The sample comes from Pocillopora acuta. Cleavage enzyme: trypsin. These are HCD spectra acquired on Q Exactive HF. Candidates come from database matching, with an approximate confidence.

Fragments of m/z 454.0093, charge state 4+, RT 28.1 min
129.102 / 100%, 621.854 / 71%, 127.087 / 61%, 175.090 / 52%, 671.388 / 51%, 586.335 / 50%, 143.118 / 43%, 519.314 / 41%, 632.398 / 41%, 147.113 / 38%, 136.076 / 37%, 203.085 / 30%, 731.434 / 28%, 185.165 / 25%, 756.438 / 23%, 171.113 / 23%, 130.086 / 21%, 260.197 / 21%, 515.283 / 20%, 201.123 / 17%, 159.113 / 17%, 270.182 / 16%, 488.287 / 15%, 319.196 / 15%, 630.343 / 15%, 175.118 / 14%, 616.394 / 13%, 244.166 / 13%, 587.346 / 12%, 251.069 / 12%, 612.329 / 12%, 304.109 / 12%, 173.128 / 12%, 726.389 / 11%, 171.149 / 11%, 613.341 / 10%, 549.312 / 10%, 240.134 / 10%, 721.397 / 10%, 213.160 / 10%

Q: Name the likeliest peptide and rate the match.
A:
  AMVGIVAGGGRIDKPMLK: very strong, 99%

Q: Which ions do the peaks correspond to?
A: 147.113 [y1]; 260.197 [y2]; 488.287 [y4]; 586.335 [y11^2]; 621.854 [y12^2]; 671.388 [y13^2]; 756.438 [y15^2]; 203.085 [b2]; 129.102 [y1-H2O]; 130.086 [y1-NH3]; 549.312 [y10-NH3^2]; 613.341 [y12-NH3^2]; 175.090 [a2]; 270.182 [int VGI]